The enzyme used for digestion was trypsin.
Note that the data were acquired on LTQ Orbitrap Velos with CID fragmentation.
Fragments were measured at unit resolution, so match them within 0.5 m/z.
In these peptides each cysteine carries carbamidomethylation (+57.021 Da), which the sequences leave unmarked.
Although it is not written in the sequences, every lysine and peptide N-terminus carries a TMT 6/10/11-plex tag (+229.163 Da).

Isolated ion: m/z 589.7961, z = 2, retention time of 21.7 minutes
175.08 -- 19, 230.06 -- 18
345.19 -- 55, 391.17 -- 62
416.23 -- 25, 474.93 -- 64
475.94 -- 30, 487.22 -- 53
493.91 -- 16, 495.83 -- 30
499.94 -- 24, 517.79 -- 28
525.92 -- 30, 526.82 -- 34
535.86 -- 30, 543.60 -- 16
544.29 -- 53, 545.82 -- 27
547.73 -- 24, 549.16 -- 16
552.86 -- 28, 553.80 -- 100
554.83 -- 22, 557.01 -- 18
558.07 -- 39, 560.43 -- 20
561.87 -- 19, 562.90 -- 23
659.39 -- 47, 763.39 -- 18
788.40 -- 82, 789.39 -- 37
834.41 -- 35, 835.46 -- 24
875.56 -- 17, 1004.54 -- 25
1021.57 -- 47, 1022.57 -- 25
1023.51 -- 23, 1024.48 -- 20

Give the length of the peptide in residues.
9 residues in total.

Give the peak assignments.
y1 +R (175.08) | y3 +SE (391.17) | y7 (763.39) | y8 +A (834.41) | b1 +D (345.19) | b2 +A (416.23) | b3 +A (487.22) | b5 +TA (659.39) | b6 +E (788.40) | b7 +S (875.56) | b8 +E (1004.54) | b6 13C (789.39) | y8 13C (835.46)

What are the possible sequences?
DAATAESER [99%]

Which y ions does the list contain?
y1, y3, y7 and y8.